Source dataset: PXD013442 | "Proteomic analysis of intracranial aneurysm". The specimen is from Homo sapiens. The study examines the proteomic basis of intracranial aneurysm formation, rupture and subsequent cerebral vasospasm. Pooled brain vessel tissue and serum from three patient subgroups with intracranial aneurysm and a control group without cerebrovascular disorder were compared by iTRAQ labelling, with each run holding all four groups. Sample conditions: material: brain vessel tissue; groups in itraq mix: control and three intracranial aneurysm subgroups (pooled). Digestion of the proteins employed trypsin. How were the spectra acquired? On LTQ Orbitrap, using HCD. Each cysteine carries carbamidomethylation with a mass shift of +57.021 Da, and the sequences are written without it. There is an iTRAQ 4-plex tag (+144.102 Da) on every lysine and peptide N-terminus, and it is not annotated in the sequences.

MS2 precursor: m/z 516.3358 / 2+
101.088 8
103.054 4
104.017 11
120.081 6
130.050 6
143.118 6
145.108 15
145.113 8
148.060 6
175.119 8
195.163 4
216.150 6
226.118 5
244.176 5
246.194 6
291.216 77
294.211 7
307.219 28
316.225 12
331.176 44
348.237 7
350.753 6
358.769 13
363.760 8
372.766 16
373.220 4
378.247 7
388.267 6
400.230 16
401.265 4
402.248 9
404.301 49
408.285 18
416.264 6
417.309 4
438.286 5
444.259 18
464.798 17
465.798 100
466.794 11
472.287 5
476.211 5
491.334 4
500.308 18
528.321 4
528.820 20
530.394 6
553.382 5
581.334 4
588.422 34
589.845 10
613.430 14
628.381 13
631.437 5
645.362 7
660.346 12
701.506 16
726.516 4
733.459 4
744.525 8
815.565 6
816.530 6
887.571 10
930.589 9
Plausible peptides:
* ADIALIK (toss-up)
* ADIALLK (toss-up)
The I/L forms fit the peaks equally well.
Matched peaks (best match): 291.216 (y1 +K), 404.301 (y2 +I), 588.422 (y4 +AL), 701.506 (y5 +I), 816.530 (y6 +D), 216.150 (b1 +A), 331.176 (b2 +D), 444.259 (b3 +I), 628.381 (b5 +AL), 416.264 (a3)